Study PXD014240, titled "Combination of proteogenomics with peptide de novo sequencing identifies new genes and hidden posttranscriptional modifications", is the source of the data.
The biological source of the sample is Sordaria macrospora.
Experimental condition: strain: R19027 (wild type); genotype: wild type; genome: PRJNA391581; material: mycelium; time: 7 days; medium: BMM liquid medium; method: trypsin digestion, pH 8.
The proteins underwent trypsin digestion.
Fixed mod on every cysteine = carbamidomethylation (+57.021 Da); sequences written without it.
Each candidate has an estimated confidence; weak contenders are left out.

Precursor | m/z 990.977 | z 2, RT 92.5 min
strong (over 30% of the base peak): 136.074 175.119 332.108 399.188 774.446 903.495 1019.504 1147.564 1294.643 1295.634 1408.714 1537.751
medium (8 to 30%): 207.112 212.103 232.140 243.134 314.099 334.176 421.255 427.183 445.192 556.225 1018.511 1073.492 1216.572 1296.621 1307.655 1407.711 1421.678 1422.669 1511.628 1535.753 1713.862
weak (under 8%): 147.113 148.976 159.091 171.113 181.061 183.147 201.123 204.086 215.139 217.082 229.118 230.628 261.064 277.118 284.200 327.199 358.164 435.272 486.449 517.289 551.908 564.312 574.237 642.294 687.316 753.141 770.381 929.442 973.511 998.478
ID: ESDIELFEDEPIEFIR
Confidence: 0.99
Modifications: none
Molecular formula: C89H133N19O32
Cleavages seen: 12 of 15
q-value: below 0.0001
Residues whose order the peaks leave open: E1-S2, P11-I12, F14-I15
Ions assigned: 175.12 y1, 201.12 int(DI-CO), 215.14 int(IE-CO), 217.08 b2, 229.12 int(DI), 243.13 int(IE), 277.12 int(FE), 314.10 b3-H2O, 332.11 b3, 427.18 b4-H2O, 435.27 y3, 445.19 b4, 556.23 b5-H2O, 564.31 y4, 574.24 b5, 687.32 b6, 774.45 y6, 903.50 y7, 1018.51 y8, 1147.56 y9, 1294.64 y10, 1407.71 y11